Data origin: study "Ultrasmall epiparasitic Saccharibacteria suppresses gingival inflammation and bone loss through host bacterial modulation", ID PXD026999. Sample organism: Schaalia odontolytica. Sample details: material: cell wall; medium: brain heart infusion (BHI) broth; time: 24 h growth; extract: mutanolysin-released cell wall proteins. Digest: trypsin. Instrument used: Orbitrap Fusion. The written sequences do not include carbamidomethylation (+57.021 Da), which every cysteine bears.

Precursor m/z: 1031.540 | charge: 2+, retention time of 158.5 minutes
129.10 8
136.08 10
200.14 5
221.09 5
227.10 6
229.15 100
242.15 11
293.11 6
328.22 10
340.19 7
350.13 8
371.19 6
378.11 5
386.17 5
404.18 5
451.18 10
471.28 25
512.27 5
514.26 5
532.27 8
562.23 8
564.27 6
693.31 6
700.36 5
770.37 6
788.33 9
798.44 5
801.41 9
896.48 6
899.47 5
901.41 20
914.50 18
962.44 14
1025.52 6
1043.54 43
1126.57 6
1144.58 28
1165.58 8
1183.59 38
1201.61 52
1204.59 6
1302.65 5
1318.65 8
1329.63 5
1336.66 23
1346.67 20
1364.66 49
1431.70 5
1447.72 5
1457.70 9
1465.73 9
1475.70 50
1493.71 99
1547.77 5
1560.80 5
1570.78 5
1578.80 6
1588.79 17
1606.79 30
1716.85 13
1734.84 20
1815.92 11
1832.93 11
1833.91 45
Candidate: SSAGTKPATLETGYEIQVPL
Chance of being right: 0.99
Modified residues: none | Molecular formula: C91H148N22O32 | Calculated mass: 2061.0630 Da | Matched intensity: 76% | Cleavages seen: 13 of 19 | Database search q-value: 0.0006 | Protein match: Elongation factor P (efp, A0A6N2TGE9) | Organism: Schaalia odontolytica | Peptide ends: one end was not made by the enzyme | Stretches of unproven order: S1-T5, P7-A8, P19-L20
Interpreted peaks: 136.08: imm. Y, 221.09: internal GY, 229.15: y2, 242.15: internal IQ, 293.11: internal YE, 328.22: y3, 350.13: internal GYE, 371.19: internal EIQ, 386.17: b5-H2O, 404.18: b5, 451.18: internal ETGY, 512.27: internal PATLE, 514.26: b6-H2O, 532.27: b6, 700.36: b8, 801.41: b9, 896.48: b10-H2O, 914.50: b10, 1025.52: b11-H2O, 1043.54: b11, 1126.57: b12-H2O, 1144.58: b12, 1183.59: b13-H2O, 1201.61: b13, 1346.67: b14-H2O, 1364.66: b14, 1475.70: b15-H2O, 1493.71: b15, 1578.80: a16, 1588.79: b16-H2O, 1606.79: b16, 1716.85: b17-H2O, 1734.84: b17, 1815.92: b18-H2O, 1833.91: b18